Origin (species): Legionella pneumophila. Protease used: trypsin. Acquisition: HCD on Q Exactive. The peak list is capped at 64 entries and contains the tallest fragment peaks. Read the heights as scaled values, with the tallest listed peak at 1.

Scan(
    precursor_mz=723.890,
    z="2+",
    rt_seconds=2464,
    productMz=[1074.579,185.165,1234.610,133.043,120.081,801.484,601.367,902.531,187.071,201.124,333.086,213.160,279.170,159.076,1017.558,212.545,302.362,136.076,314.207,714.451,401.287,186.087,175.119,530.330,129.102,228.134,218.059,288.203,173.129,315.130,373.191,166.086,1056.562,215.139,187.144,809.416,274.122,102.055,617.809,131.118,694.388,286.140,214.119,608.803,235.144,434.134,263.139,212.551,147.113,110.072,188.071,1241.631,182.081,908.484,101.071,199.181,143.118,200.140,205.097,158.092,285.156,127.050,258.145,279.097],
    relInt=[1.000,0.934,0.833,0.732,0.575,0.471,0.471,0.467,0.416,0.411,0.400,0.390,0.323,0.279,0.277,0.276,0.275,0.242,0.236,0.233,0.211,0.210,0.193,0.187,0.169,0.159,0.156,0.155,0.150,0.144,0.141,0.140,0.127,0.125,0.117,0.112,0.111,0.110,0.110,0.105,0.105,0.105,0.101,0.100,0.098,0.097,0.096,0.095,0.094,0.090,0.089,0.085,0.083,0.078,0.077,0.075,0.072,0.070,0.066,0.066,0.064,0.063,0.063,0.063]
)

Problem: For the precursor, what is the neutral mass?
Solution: 1445.765 Da, found by subtracting 1.00728 from the m/z and multiplying the difference by 2.

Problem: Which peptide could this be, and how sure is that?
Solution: VLC(+57.02)GDTSLAEILR (high)

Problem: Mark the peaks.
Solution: 102.055 = imm. E, 133.043 = imm. C(cam), 158.092 = y_1-NH3, 173.129 = SL-CO internal, 175.119 = y_1, 185.165 = a_2, 201.124 = SL internal, 213.160 = b_2, 218.059 = C(+57.02)G internal, 274.122 = LC(+57.02) internal, 288.203 = y_2, 333.086 = C(+57.02)GD internal, 373.191 = b_3, 401.287 = y_3, 434.134 = C(+57.02)GDT internal, 530.330 = y_4, 601.367 = y_5, 608.803 = y_11-H2O++, 617.809 = y_11++, 714.451 = y_6, 801.484 = y_7, 902.531 = y_8, 1017.558 = y_9, 1056.562 = y_10-H2O, 1074.579 = y_10, 1234.610 = y_11